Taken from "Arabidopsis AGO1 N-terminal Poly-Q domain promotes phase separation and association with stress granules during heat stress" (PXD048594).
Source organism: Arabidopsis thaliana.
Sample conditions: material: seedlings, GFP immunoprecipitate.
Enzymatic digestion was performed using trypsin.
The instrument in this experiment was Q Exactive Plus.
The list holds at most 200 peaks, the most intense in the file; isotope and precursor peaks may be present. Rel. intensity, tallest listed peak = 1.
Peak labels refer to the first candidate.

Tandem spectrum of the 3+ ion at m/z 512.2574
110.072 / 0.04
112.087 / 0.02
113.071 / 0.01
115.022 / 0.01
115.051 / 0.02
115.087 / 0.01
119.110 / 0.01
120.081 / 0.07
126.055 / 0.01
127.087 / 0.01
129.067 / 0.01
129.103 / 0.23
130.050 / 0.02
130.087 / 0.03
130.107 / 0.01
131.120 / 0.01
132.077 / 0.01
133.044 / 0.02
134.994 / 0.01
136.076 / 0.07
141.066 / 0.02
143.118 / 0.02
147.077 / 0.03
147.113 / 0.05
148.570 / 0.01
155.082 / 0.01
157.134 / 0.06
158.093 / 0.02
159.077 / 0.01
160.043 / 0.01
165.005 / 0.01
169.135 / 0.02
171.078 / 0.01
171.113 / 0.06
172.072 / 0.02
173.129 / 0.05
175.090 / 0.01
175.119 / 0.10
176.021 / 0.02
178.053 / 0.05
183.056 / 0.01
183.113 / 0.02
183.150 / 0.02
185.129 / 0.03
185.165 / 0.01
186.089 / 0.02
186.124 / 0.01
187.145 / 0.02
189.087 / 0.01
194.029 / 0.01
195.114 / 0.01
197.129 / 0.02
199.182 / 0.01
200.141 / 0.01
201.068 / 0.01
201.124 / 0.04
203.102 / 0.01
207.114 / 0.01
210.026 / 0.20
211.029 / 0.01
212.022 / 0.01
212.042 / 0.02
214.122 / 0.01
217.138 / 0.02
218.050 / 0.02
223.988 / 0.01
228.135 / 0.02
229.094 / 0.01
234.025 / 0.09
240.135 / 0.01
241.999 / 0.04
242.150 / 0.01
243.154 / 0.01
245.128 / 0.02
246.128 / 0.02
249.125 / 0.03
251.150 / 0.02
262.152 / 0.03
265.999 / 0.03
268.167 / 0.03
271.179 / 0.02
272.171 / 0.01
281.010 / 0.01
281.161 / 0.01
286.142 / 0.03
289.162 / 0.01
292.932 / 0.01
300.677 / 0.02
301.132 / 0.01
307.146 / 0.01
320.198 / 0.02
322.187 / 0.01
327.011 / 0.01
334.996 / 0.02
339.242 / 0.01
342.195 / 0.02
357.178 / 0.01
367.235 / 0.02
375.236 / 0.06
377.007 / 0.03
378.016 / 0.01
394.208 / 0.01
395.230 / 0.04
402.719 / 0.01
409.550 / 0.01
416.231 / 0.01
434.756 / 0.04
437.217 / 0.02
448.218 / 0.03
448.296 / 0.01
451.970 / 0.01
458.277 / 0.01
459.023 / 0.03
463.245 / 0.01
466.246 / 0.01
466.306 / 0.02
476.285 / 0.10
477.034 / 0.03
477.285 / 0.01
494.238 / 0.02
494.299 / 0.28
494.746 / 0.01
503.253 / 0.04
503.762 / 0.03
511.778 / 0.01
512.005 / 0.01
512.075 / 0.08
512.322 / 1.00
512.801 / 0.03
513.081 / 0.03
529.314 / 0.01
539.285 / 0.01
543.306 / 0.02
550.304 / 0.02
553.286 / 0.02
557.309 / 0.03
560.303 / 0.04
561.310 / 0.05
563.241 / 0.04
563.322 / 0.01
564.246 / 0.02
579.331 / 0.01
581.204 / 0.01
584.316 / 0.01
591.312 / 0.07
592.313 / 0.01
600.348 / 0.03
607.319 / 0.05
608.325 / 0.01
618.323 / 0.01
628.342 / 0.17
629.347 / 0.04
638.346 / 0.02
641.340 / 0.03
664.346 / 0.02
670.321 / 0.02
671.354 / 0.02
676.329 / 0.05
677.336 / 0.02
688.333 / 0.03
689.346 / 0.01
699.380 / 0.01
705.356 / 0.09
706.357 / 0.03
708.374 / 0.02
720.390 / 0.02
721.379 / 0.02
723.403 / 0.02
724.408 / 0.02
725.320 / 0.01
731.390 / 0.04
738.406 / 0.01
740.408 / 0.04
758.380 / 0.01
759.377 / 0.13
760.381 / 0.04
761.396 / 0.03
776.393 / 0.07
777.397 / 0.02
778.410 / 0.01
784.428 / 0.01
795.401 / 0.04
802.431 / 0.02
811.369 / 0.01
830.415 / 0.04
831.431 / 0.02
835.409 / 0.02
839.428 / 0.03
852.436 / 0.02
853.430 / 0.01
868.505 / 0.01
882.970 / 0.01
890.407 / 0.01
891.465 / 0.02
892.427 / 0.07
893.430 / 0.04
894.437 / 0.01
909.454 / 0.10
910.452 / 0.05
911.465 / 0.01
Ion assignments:
112.09 imm. R-NH3
157.13 a2+
158.09 y1-NH3+
175.12 y1+
185.13 b2+
245.13 y2-NH3+
262.15 y2+
375.24 y3+
458.28 y4-H2O+
476.29 y4+
477.29 y4+ isotope
529.31 a5+
557.31 b5+
591.31 y5+
592.31 y5+ isotope
600.35 a6+
628.34 b6+
629.35 b6+ isotope
688.33 y6-NH3+
705.36 y6+
706.36 y6+ isotope
758.38 y7-H2O+
776.39 y7+
777.40 y7+ isotope
802.43 a8+
830.42 b8+
890.41 y8-NH3+
Best candidate: AIRDTAMANDTLSR
Confidence: firm, 99%
Molecular formula: C61H107N21O23S
Monoisotopic mass: 1533.7569 Da
Bond coverage: 10 of 13
Measured neutral mass: 1533.750 Da
Order taken from the database: A1-I2, R3-T5